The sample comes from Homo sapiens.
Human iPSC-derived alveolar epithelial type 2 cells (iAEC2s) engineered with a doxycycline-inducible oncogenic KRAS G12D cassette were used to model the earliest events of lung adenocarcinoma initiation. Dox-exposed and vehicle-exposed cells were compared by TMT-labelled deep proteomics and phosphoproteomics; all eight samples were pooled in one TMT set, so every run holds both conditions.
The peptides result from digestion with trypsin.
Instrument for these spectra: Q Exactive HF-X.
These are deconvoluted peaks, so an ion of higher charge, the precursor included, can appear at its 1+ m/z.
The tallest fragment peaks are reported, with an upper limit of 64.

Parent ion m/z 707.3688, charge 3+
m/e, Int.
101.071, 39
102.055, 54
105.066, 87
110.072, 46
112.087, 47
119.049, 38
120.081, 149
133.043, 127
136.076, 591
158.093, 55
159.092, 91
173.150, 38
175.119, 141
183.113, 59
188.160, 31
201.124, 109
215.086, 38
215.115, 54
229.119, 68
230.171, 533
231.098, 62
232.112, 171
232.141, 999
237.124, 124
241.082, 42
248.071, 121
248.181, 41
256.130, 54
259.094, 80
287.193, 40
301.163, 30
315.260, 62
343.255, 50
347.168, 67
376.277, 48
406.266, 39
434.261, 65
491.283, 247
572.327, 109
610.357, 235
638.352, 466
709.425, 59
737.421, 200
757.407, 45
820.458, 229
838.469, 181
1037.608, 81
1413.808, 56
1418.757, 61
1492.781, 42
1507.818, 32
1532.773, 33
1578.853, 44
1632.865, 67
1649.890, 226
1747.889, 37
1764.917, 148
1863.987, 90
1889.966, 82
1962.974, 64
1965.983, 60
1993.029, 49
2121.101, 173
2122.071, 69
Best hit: [TMT6plex]-IGGDQGWWK[TMT6plex]GETN[Deamidated]GR
P(correct): 0.90
Modified residues: a TMT 6/10/11-plex tag on the N-terminus, a TMT 6/10/11-plex tag on K9 and deamidation on N13
Elemental formula: C88[13C]8H144N24[15N]2O28
Precursor error: -0.3 ppm
Bonds covered: 6 of 14
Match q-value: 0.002
Protein: Guanine nucleotide exchange factor VAV2 (VAV2, P52735)
Order taken from the database: G2-D4, Q5-G6, W7-T12
Peak annotations: immonium Q (101.071), immonium E (102.055), immonium R-NH3 (112.087), y1-NH3 (158.093), immonium W (159.092), y1 (175.119), y2-NH3 (215.115), intact tag (230.171), y2 (232.141), a1 (315.260), b1 (343.255), y3 (347.168), b4 (572.327), b6 (757.407)